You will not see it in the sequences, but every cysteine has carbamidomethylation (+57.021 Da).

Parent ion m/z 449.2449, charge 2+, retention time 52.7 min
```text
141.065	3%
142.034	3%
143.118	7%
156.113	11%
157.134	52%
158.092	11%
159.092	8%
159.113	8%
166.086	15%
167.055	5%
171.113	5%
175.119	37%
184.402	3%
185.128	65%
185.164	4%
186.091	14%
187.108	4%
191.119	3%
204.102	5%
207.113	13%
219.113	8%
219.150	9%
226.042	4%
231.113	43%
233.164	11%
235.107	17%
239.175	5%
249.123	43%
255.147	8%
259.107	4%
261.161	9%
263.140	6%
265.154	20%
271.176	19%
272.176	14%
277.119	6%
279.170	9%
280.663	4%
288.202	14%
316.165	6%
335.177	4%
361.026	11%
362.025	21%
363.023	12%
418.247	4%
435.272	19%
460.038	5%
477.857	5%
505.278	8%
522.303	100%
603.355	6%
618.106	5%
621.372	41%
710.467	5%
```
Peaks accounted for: 175.119: y1 +R; 288.202: y2 +L; 435.272: y3 +F; 522.303: y4 +S; 621.372: y5 +V; 277.119: b2 +EF; 158.092: y1-NH3; 271.176: y2-NH3; 418.247: y3-NH3; 505.278: y4-NH3; 259.107: b2-H2O; 249.123: a2; 159.113: int VS-CO; 187.108: int VS; 207.113: int SF-CO; 233.164: int FL-CO; 235.107: int SF; 261.161: int FL
Peptide: EFVSFLR (prob. 99%)
Mods: none
Formula: C43H64N10O11
Calculated monoisotopic mass: 896.4756 Da
Error: -0.4 ppm
Matched intensity: 47%
Bonds covered: 5 of 6
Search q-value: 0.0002
Protein match: Mitochondrial respiratory chain complexes assembly protein YTA12 (MMYC01_200673, A0A175WE04)
Organism: Madurella mycetomatis
Precursor neutral mass: 896.475 Da
Termini: one end was not made by the enzyme
Residues whose order the peaks leave open: E1-F2

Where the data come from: The biological source of the sample is Madurella mycetomatis. Experimental condition: strain: MM55; material: mycelia; treatment: iron limitation; time: 7 days; medium: iron-deplete yeast nitrogen base with glucose and glutamine, pH 6.5; extract: SDS lysate, FASP tryptic digest. Digestion: trypsin. Peptides were fragmented with HCD and the spectra were recorded on Q Exactive.